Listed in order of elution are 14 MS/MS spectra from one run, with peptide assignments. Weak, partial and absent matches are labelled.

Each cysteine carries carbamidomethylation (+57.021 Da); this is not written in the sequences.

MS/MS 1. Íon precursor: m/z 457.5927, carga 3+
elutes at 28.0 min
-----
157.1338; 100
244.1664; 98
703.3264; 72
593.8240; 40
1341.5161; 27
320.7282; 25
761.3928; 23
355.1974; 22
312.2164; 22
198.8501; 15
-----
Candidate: ALKKQVSEDQPK, 90%
Labelled peaks: 157.1338 = a2 | 244.1664 = y2 | 355.1974 = y3-NH3 | 593.8240 = y10++ | 703.3264 = y6

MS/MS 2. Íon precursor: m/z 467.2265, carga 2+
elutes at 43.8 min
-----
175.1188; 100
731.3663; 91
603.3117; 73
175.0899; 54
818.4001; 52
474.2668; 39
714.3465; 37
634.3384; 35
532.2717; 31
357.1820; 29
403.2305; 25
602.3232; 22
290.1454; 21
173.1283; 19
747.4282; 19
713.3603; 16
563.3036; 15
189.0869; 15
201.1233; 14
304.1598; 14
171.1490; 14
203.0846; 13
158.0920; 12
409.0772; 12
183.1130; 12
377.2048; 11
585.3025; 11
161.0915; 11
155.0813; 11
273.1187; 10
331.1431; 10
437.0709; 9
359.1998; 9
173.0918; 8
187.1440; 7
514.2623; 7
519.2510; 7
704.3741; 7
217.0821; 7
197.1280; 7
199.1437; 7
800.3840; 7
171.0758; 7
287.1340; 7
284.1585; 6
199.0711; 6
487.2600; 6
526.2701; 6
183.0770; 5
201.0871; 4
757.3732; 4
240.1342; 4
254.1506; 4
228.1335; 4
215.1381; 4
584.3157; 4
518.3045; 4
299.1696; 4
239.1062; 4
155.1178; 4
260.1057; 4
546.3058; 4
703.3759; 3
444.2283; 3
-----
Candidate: AMQAEIDR, 99%
Labelled peaks: 158.0920 = y1-NH3 | 173.0918 = int. AE-CO | 175.0899 = a2 | 175.1188 = y1 | 183.0770 = int. AE-H2O | 201.0871 = int. AE | 203.0846 = b2 | 260.1057 = int. MQ | 273.1187 = y2-NH3 | 290.1454 = y2 | 331.1431 = b3 | 357.1820 = y6-H2O++ | 403.2305 = y3 | 514.2623 = y4-H2O | 532.2717 = y4 | 585.3025 = y5-H2O | 603.3117 = y5 | 713.3603 = y6-H2O | 714.3465 = y6-NH3 | 731.3663 = y6

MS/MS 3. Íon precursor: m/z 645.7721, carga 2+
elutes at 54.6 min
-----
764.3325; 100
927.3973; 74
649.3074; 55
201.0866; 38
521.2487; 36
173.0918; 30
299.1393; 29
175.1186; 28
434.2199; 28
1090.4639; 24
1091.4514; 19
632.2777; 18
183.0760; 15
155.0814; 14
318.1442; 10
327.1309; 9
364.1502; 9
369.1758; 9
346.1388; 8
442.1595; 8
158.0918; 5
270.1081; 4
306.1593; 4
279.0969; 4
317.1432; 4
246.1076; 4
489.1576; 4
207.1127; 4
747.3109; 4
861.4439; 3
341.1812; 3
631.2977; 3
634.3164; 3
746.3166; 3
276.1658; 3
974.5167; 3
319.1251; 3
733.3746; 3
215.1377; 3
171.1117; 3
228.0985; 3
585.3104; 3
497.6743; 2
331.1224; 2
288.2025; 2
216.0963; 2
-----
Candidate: EAYYDQSGAMR, 99%
Labelled peaks: 158.0918 = y1-NH3 | 173.0918 = a2 | 175.1186 = y1 | 183.0760 = b2-H2O | 201.0866 = b2 | 216.0963 = int. QS | 279.0969 = int. YD | 299.1393 = int. YY-CO | 306.1593 = y2 | 327.1309 = int. YY | 331.1224 = int. DQS | 346.1388 = b3-H2O | 364.1502 = b3 | 434.2199 = y4 | 442.1595 = int. YYD | 521.2487 = y5 | 631.2977 = y6-H2O | 632.2777 = y6-NH3 | 649.3074 = y6 | 746.3166 = y7-H2O | 747.3109 = y7-NH3 | 764.3325 = y7 | 927.3973 = y8 | 1090.4639 = y9

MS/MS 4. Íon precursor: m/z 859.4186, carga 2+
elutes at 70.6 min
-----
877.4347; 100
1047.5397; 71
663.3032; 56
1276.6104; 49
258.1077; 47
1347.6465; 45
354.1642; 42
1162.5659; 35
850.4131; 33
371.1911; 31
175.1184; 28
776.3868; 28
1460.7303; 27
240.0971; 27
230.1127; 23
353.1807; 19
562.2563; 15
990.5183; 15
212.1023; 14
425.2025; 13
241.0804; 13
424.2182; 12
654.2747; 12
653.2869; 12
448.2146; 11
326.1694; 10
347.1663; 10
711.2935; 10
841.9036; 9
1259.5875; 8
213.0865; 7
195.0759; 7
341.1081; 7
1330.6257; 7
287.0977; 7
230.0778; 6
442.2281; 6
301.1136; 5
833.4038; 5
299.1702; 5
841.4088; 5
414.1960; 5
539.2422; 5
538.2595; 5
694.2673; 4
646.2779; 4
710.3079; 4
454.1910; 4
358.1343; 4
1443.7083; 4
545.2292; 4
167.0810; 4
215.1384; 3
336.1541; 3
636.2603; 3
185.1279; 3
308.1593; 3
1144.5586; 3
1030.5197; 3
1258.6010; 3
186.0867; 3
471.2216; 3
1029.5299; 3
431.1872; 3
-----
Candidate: QELANDGITITNTGDR, 99%
Labelled peaks: 175.1184 = y1 | 185.1279 = int. LA | 186.0867 = int. AN | 215.1384 = int. IT | 230.0778 = int. ND | 230.1127 = a2 | 240.0971 = b2-H2O | 241.0804 = b2-NH3 | 258.1077 = b2 | 287.0977 = int. NDG | 299.1702 = int. LAN | 301.1136 = int. AND | 347.1663 = y3 | 353.1807 = b3-H2O | 354.1642 = b3-NH3 | 358.1343 = int. ANDG | 371.1911 = b3 | 414.1960 = int. LAND | 424.2182 = b4-H2O | 425.2025 = b4-NH3 | 431.1872 = y4-NH3 | 442.2281 = b4 | 448.2146 = y4 | 538.2595 = b5-H2O | 539.2422 = b5-NH3 | 545.2292 = y5-NH3 | 562.2563 = y5 | 646.2779 = y6-NH3 | 653.2869 = b6-H2O | 654.2747 = b6-NH3 | 663.3032 = y6 | 710.3079 = b7-H2O | 711.2935 = b7-NH3 | 776.3868 = y7 | 841.4088 = b8 | 850.4131 = p-H2O++ | 877.4347 = y8 | 990.5183 = y9 | 1029.5299 = y10-H2O | 1030.5197 = y10-NH3 | 1047.5397 = y10 | 1144.5586 = y11-H2O | 1162.5659 = y11 | 1258.6010 = y12-H2O | 1259.5875 = y12-NH3 | 1276.6104 = y12 | 1330.6257 = y13-NH3 | 1347.6465 = y13 | 1443.7083 = y14-NH3 | 1460.7303 = y14

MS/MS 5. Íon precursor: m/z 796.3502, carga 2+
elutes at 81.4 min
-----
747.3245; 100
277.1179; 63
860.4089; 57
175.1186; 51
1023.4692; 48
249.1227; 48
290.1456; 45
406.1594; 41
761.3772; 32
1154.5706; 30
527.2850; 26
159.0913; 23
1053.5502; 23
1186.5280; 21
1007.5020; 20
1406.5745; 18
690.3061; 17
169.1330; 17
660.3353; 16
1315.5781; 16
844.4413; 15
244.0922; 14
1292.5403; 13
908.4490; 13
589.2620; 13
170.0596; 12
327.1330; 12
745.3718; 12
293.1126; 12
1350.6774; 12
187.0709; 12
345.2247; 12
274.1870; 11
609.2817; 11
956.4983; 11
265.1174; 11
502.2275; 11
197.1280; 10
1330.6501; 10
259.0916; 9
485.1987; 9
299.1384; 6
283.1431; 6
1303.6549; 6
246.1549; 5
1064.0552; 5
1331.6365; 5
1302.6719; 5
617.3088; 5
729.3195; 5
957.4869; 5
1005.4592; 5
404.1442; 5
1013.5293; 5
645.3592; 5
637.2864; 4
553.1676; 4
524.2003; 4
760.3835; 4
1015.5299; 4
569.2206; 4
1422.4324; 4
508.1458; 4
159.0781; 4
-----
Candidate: FEEYYLGTSPDDR, 99%
Labelled peaks: 175.1186 = y1 | 249.1227 = a2 | 259.0916 = int. EE | 265.1174 = int. EY-CO | 277.1179 = b2 | 290.1456 = y2 | 293.1126 = int. EY | 299.1384 = int. YY-CO | 327.1330 = int. YY | 406.1594 = b3 | 485.1987 = y4-NH3 | 502.2275 = y4 | 569.2206 = b4 | 589.2620 = y5 | 690.3061 = y6 | 729.3195 = y7-H2O | 747.3245 = y7 | 860.4089 = y8 | 1005.4592 = y9-H2O | 1023.4692 = y9 | 1186.5280 = y10 | 1315.5781 = y11
Looks chimeric with: GEAPNTERPGAHLPPVDLEEVR/3 at m/z 795.07, with 187.0709 = b2 | 274.1870 = y2 | 645.3592 = y5 | 760.3835 = y6 | 956.4983 = y8 | 1053.5502 = y9 | 1330.6501 = b13

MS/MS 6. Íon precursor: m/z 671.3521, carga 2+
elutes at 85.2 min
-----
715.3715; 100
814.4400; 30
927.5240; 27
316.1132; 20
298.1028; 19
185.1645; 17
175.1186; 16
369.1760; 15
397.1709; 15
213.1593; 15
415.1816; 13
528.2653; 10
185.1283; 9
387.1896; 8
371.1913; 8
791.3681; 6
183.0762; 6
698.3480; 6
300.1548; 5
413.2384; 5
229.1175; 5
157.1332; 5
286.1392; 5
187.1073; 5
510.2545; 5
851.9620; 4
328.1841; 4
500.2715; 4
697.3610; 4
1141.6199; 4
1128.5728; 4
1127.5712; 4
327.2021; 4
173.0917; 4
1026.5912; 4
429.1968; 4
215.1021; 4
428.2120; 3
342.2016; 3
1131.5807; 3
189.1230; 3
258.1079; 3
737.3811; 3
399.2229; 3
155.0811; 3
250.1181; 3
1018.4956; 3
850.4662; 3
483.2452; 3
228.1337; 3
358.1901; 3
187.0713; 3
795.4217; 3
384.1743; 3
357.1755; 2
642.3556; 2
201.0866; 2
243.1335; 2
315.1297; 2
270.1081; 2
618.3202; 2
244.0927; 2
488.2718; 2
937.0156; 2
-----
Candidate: EADVLVPTLNDR, 99%
Labelled peaks: 173.0917 = a2 | 175.1186 = y1 | 183.0762 = b2-H2O | 185.1645 = int. VL-CO | 187.0713 = int. AD | 187.1073 = int. DV-CO | 201.0866 = b2 | 213.1593 = int. VL | 215.1021 = int. DV | 228.1337 = int. LN | 286.1392 = int. ADV | 298.1028 = b3-H2O | 316.1132 = b3 | 328.1841 = int. DVL | 358.1901 = y6++ | 387.1896 = a4 | 397.1709 = b4-H2O | 399.2229 = int. ADVL | 415.1816 = b4 | 500.2715 = a5 | 510.2545 = b5-H2O | 528.2653 = b5 | 618.3202 = y5 | 697.3610 = y6-H2O | 698.3480 = y6-NH3 | 715.3715 = y6 | 814.4400 = y7 | 927.5240 = y8 | 1026.5912 = y9 | 1141.6199 = y10

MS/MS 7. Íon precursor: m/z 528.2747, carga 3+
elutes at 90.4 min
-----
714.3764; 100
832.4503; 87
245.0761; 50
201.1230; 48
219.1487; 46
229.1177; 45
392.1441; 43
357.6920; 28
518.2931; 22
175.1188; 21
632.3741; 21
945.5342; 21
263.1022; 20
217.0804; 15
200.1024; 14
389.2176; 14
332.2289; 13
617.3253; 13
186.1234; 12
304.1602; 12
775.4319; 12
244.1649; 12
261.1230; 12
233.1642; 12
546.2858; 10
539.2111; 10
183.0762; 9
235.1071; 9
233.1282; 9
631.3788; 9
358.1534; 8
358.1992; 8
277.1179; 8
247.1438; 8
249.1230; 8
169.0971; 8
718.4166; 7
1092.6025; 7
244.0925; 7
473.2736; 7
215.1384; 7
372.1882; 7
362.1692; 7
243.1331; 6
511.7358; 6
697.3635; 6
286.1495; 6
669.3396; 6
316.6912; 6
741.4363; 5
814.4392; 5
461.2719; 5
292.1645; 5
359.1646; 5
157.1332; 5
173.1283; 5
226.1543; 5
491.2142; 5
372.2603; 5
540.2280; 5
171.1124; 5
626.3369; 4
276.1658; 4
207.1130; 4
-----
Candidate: VFDEFIGGSLGEGKK, 99%
Labelled peaks: 219.1487 = a2 | 244.0925 = int. GEG | 247.1438 = b2 | 332.2289 = y3 | 362.1692 = b3 | 372.1882 = int. GEGK | 392.1441 = int. FDE | 461.2719 = y4 | 473.2736 = y10++ | 491.2142 = b4 | 518.2931 = y5 | 539.2111 = int. FDEF | 631.3788 = y6 | 718.4166 = y7 | 775.4319 = y8 | 814.4392 = y9-H2O | 832.4503 = y9 | 945.5342 = y10 | 1092.6025 = y11

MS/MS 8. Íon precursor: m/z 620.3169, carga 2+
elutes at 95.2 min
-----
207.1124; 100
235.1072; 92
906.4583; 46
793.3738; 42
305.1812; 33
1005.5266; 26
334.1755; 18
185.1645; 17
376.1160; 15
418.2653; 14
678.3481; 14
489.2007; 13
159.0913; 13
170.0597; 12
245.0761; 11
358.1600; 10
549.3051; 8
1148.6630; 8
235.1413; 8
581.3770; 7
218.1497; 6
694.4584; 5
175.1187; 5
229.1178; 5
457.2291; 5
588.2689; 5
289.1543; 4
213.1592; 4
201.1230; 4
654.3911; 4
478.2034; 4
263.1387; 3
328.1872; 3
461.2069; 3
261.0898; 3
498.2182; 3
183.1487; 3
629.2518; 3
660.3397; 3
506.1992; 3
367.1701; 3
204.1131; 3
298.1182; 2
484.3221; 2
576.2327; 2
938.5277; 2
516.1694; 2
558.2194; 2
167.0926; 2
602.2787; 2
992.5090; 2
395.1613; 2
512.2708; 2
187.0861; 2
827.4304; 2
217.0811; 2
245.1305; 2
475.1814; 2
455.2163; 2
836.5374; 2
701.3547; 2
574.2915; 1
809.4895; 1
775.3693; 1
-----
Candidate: AYVIDEMISAK, 99%
Labelled peaks: 185.1645 = int. VI-CO | 201.1230 = y2-NH3 | 207.1124 = a2 | 213.1592 = int. VI | 217.0811 = int. DE-CO | 218.1497 = y2 | 229.1178 = int. ID | 235.1072 = b2 | 235.1413 = int. YV-CO | 245.0761 = int. DE | 245.1305 = int. MI | 261.0898 = int. EM | 263.1387 = int. YV | 305.1812 = y3 | 328.1872 = int. VID | 334.1755 = b3 | 358.1600 = int. IDE | 376.1160 = int. DEM | 418.2653 = y4 | 457.2291 = int. VIDE | 461.2069 = int. EMIS | 489.2007 = int. IDEM | 549.3051 = y5 | 660.3397 = y6-H2O | 678.3481 = y6 | 775.3693 = y7-H2O | 793.3738 = y7 | 906.4583 = y8 | 1005.5266 = y9
Looks chimeric with: WQAEGHPIEDLPPVIR/3 at m/z 619.66, with 175.1187 = y1 | 484.3221 = y4 | 581.3770 = y5 | 694.4584 = y6 | 809.4895 = y7 | 938.5277 = y8 | 1148.6630 = y10

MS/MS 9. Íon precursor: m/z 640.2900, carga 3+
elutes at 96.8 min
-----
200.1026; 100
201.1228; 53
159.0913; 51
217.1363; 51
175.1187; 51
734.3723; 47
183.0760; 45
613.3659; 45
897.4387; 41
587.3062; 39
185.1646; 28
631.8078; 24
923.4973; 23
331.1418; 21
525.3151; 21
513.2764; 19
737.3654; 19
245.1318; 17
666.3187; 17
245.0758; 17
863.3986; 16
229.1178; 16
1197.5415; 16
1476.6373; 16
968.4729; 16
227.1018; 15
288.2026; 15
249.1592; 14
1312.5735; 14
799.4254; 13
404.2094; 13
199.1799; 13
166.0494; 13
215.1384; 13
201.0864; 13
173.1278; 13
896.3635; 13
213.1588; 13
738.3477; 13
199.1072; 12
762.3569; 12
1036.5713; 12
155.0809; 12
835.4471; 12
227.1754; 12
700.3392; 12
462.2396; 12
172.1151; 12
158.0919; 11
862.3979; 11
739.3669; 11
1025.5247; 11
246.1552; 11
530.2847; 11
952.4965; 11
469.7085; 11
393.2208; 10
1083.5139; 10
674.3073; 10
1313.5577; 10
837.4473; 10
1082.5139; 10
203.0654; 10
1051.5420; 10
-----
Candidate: AQMIYDDNAYFGHFAR, 99%
Labelled peaks: 158.0919 = y1-NH3 | 175.1187 = y1 | 183.0760 = b2-NH3 | 200.1026 = b2 | 246.1552 = y2 | 331.1418 = b3 | 393.2208 = y3 | 530.2847 = y4 | 587.3062 = y5 | 734.3723 = y6 | 897.4387 = y7 | 968.4729 = y8 | 1082.5139 = y9 | 1083.5139 = y9 isotope | 1197.5415 = y10 | 1312.5735 = y11

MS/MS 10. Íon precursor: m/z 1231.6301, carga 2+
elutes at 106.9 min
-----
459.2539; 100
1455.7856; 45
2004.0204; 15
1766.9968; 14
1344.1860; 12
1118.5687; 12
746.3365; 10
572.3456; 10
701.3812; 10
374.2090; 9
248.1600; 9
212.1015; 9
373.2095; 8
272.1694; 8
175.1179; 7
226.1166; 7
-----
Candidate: VGAPQDEPDHGVTVVFIELPNTK, 60%; alternatively other, 40%
Labelled peaks: 212.1015 = int. PN | 226.1166 = int. PQ | 248.1600 = y2 | 459.2539 = y4 | 572.3456 = y5 | 701.3812 = y6 | 2004.0204 = b19

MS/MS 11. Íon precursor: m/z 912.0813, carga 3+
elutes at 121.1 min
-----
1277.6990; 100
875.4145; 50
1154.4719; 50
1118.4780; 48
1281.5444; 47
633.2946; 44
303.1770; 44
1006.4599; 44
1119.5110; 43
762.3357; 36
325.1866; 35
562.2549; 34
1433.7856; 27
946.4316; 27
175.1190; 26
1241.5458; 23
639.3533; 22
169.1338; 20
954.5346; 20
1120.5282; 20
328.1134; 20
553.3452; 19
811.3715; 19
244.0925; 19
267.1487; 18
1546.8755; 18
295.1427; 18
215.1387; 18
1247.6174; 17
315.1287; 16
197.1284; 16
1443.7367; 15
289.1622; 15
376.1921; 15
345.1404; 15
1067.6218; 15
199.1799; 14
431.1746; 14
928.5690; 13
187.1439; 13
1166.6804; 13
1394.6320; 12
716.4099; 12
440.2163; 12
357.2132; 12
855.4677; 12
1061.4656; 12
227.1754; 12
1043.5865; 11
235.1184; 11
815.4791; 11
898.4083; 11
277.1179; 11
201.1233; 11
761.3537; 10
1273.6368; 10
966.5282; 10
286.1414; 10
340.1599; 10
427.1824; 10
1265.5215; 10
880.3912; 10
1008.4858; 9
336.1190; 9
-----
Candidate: NPQVDWASLDDVIYGDANQAGESNR, 99%
Labelled peaks: 175.1190 = y1 | 244.0925 = int. GDA | 289.1622 = y2 | 325.1866 = int. PQV | 336.1190 = int. YGD | 340.1599 = b3 | 345.1404 = int. AGES | 376.1921 = y3 | 431.1746 = int. SLDD | 440.2163 = int. PQVD | 562.2549 = y5 | 633.2946 = y6 | 761.3537 = y7 | 811.3715 = b7 | 880.3912 = b8-H2O | 898.4083 = b8 | 946.4316 = y9 | 1061.4656 = y10 | 1118.4780 = y11 | 1241.5458 = b11 | 1281.5444 = y12 | 1394.6320 = y13

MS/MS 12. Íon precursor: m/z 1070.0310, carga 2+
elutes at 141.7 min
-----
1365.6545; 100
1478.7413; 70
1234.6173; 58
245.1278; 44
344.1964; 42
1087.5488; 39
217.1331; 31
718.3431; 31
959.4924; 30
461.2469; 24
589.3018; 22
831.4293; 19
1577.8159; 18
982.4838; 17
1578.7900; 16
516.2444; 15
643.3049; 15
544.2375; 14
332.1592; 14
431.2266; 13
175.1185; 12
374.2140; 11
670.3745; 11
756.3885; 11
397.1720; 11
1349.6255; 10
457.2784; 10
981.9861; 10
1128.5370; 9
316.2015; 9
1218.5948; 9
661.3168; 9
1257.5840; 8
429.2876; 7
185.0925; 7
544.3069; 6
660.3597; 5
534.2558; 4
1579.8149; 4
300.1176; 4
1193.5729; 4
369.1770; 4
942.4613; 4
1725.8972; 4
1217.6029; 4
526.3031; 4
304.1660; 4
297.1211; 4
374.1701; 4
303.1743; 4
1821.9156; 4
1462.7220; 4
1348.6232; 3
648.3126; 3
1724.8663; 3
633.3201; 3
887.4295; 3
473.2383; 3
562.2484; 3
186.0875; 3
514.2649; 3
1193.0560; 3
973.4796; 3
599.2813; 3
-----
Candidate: ETSPFVIMFQQIEQSAQR, 99%
Labelled peaks: 175.1185 = y1 | 185.0925 = int. SP | 217.1331 = int. PF-CO | 245.1278 = int. PF | 300.1176 = b3-H2O | 303.1743 = y2 | 332.1592 = int. SPF | 344.1964 = int. PFV | 374.2140 = y3 | 397.1720 = b4-H2O | 431.2266 = int. SPFV | 457.2784 = int. PFVI | 461.2469 = y4 | 534.2558 = a5 | 544.2375 = b5-H2O | 562.2484 = b5 | 589.3018 = y5 | 633.3201 = a6 | 643.3049 = b6-H2O | 661.3168 = b6 | 718.3431 = y6 | 756.3885 = b7-H2O | 831.4293 = y7 | 887.4295 = b8-H2O | 942.4613 = y8-NH3 | 959.4924 = y8 | 1087.5488 = y9 | 1217.6029 = y10-NH3 | 1234.6173 = y10 | 1348.6232 = y11-NH3 | 1365.6545 = y11 | 1478.7413 = y12 | 1577.8159 = y13 | 1724.8663 = y14 | 1821.9156 = y15

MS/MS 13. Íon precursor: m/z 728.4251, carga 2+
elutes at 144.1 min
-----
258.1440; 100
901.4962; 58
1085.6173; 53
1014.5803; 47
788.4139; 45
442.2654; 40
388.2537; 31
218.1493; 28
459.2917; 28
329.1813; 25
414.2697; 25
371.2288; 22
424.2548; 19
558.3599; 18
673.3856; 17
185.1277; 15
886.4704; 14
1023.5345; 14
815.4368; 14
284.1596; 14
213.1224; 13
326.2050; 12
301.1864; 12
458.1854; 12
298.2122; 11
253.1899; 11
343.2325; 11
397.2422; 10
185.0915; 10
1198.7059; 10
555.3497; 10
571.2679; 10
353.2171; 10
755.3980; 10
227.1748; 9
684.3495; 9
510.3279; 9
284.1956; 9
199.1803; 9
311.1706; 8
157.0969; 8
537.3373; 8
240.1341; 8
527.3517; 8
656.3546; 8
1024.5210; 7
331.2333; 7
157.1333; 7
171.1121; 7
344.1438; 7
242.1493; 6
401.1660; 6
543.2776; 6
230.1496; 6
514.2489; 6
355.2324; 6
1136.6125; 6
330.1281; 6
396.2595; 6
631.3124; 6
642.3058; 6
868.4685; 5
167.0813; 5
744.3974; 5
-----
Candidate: SGLLALLDDVAGIAK, 99%
Labelled peaks: 157.1333 = int. LA-CO | 171.1121 = int. GL | 185.1277 = int. LA | 199.1803 = int. LL-CO | 218.1493 = y2 | 227.1748 = int. LL | 230.1496 = a3 | 240.1341 = b3-H2O | 242.1493 = int. AGI | 258.1440 = b3 | 284.1956 = int. GLL | 298.2122 = int. LLA | 330.1281 = int. DDV | 331.2333 = y3 | 343.2325 = a4 | 344.1438 = int. LDD | 353.2171 = b4-H2O | 355.2324 = int. GLLA | 371.2288 = b4 | 388.2537 = y4 | 401.1660 = int. DDVA | 414.2697 = a5 | 424.2548 = b5-H2O | 442.2654 = b5 | 459.2917 = y5 | 527.3517 = a6 | 537.3373 = b6-H2O | 555.3497 = b6 | 558.3599 = y6 | 656.3546 = y7-NH3 | 673.3856 = y7 | 788.4139 = y8 | 901.4962 = y9 | 1014.5803 = y10 | 1085.6173 = y11 | 1198.7059 = y12
Looks chimeric with: PSFSSTLEQAIHAALAAANER/3 at m/z 728.71, with 185.0915 = b2 | 631.3124 = y6 | 744.3974 = y7 | 815.4368 = y8 | 886.4704 = y9 | 1023.5345 = y10 | 1136.6125 = y11

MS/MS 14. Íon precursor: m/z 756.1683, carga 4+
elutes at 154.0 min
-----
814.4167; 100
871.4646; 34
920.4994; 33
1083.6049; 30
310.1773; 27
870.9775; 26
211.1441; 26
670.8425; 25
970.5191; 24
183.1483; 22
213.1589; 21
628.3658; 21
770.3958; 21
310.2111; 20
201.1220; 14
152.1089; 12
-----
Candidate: KGESLLGSTPLVVLSTVLGRFPTTEEYK, 90%
Labelled peaks: 183.1483 = int. PL-CO | 201.1220 = int. SL | 211.1441 = int. PL | 213.1589 = int. LV | 310.1773 = y2 | 310.2111 = int. PLV | 628.3658 = b6 | 670.8425 = y11++ | 814.4167 = y14++ | 870.9775 = y15++ | 920.4994 = y16++ | 970.5191 = b10 | 1083.6049 = b11

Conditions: Species in the dataset: Alteromonas macleodii and Ruegeria pomeroyi DSS-3. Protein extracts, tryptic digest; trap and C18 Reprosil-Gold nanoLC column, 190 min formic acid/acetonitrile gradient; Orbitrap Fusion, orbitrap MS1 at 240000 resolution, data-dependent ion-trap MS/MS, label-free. The sample: strain: DSS-3; material: cells; medium: acetate. Proteins were digested with trypsin. Data acquired on Orbitrap Fusion.